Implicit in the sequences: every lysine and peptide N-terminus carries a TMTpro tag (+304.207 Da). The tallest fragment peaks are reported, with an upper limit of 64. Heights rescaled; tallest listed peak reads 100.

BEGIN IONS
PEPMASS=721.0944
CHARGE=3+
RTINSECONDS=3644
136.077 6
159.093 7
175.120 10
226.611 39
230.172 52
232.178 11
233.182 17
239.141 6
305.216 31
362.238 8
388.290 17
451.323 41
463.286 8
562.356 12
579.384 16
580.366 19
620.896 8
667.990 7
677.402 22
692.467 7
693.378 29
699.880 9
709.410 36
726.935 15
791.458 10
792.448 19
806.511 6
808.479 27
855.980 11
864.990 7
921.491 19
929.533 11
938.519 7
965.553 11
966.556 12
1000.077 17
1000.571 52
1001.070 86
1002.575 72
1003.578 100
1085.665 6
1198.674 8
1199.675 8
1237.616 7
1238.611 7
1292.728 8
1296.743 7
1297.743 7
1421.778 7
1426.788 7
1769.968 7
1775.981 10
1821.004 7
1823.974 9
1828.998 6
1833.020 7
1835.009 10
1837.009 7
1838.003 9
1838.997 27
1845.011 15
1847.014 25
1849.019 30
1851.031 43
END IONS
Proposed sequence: GTTEVEKVEEK (0.99)
PTMs: only the fixed ones
Chemical formula: C76[13C]21H164N16[15N]6O31
Theoretical neutral mass: 2160.2459 Da
From protein: Chromodomain-helicase-DNA-binding protein 4 (Chd4, Q6PDQ2)
Protein positions: 1640-1650
Taxon: Mus musculus
Marked peaks: [(451.32, "y1"), (580.37, "y2"), (709.41, "y3"), (808.48, "y4"), (620.90, "y5++"), (362.24, "b1"), (463.29, "b2"), (693.38, "b4"), (792.45, "b5"), (921.49, "b6"), (677.40, "b7++"), (726.94, "b8++"), (791.46, "b9++"), (855.98, "b10++"), (562.36, "y2-H2O"), (305.22, "tag ion")]

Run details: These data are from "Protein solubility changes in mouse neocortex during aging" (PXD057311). Sample origin: Mus musculus. Cleavage enzyme: trypsin. Peptides were fragmented with HCD and the spectra were recorded on Orbitrap Exploris 480.